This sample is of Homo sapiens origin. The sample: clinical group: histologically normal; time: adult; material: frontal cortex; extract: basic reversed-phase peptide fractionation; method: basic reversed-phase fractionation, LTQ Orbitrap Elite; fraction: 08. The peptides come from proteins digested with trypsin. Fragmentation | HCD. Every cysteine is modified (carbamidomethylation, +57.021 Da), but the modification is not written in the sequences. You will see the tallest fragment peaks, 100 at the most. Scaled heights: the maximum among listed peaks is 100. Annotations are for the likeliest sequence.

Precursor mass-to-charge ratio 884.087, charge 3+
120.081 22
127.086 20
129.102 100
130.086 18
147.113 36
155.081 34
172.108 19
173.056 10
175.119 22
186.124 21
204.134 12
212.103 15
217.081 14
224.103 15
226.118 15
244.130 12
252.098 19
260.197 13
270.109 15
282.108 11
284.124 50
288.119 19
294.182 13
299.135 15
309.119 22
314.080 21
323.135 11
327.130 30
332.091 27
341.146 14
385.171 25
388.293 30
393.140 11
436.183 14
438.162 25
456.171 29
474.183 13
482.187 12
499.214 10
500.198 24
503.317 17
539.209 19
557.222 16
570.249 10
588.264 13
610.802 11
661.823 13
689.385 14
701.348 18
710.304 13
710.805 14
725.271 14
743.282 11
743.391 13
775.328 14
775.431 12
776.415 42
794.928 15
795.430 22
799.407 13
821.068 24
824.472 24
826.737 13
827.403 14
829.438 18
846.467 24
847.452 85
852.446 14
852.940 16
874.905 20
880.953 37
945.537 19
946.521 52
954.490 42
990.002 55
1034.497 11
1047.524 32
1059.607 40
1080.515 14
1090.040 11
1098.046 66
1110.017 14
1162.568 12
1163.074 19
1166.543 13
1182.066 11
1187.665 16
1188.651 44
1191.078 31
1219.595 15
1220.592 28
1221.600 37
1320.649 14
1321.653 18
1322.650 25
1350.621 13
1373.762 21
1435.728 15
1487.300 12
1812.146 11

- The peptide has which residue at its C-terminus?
  Lysine, written K.

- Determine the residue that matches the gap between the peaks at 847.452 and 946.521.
  A difference of 99.069 is observed; it matches valine (V), residue mass 99.068.

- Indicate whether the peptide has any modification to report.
  Yes, it has deamidation on N23.

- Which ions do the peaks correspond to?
  147.113 [y1 +K], 260.197 [y2 +I], 388.293 [y3 +K], 503.317 [y4 +N(+0.98)], 689.385 [y6 +GE], 776.415 [y7 +S], 847.452 [y8 +A], 946.521 [y9 +V], 1059.607 [y10 +L], 1188.651 [y11 +E], 1373.762 [y13 +GK], 795.430 [y15²⁺ +SE], 852.446 [y16²⁺ +N], 880.953 [y17²⁺ +G], 954.490 [y18²⁺ +F], 990.002 [y19²⁺ +A], 1047.524 [y20²⁺ +D], 1098.046 [y21²⁺ +T], 1162.568 [y22²⁺ +E], 1191.078 [y23²⁺ +G], 826.737 [y24³⁺ +P], 173.056 [b2 +DG], 270.109 [b3 +P], 327.130 [b4 +G], 456.171 [b5 +E], 557.222 [b6 +T], 743.282 [b8 +DA], 129.102 [y1-H2O], 130.086 [y1-NH3], 829.438 [y8-H2O], 743.391 [y14-NH3²⁺], 1182.066 [y23-H2O²⁺], 252.098 [b3-H2O], 309.119 [b4-H2O], 438.162 [b5-H2O], 539.209 [b6-H2O], 725.271 [b8-H2O], 299.135 [a4], 127.086 [GP-CO internal], 155.081 [GP internal], 186.124 [GK internal], 212.103 [GPG internal], 217.081 [TD internal], 244.130 [N(+0.98)K internal], 284.124 [PGE internal], 288.119 [GET internal], 341.146 [GPGE internal], 385.171 [PGET internal], 500.198 [PGETD internal], 120.081 [immonium F], 1163.074 [y22²⁺ 13C]

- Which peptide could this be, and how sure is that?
  DGPGETDAFGNSEGKELVASGEN(+0.98)KIK (firm)